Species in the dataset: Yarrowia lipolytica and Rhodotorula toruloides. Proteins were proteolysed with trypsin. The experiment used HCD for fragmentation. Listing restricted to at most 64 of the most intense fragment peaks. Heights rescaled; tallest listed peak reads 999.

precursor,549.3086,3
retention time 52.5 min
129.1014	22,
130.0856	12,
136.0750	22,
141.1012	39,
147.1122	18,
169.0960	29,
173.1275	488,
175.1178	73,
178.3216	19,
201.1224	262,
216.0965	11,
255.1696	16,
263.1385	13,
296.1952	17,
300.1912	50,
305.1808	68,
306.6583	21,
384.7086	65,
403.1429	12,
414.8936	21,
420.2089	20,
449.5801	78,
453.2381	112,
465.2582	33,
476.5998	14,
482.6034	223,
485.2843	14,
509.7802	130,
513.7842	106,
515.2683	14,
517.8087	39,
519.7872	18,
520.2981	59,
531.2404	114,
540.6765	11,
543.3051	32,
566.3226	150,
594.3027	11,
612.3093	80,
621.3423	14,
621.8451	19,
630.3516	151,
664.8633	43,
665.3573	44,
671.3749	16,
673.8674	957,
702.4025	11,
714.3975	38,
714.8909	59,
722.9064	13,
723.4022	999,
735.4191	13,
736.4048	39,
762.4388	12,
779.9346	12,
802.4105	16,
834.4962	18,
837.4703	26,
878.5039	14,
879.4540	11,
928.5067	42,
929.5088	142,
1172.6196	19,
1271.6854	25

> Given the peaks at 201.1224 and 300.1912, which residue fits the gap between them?
Peak-to-peak difference 99.0688; matches valine (V), residue mass 99.0684.

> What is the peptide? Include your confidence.
SLVSQLLHRPPAGDR
Match probability: 99%
Not ruled out: none close

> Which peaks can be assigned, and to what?
175.1178 (y1) | 612.3093 (y6) | 306.6583 (y6++) | 384.7086 (y7++) | 453.2381 (y8++) | 509.7802 (y9++) | 566.3226 (y10++) | 630.3516 (y11++) | 673.8674 (y12++) | 449.5801 (y12+++) | 723.4022 (y13++) | 482.6034 (y13+++) | 520.2981 (y14+++) | 201.1224 (b2) | 300.1912 (b3) | 878.5039 (b8) | 517.8087 (b9++) | 736.4048 (b14++) | 594.3027 (y6-H2O) | 621.3423 (y11-H2O++) | 664.8633 (y12-H2O++) | 665.3573 (y12-NH3++) | 714.3975 (y13-H2O++) | 714.8909 (y13-NH3++) | 173.1275 (a2) | 543.3051 (precursor-H2O+++) | 141.1012 (int(PA-CO)) | 169.0960 (int(PA)) | 216.0965 (int(SQ)) | 621.8451 (y11-H2O++ iso1)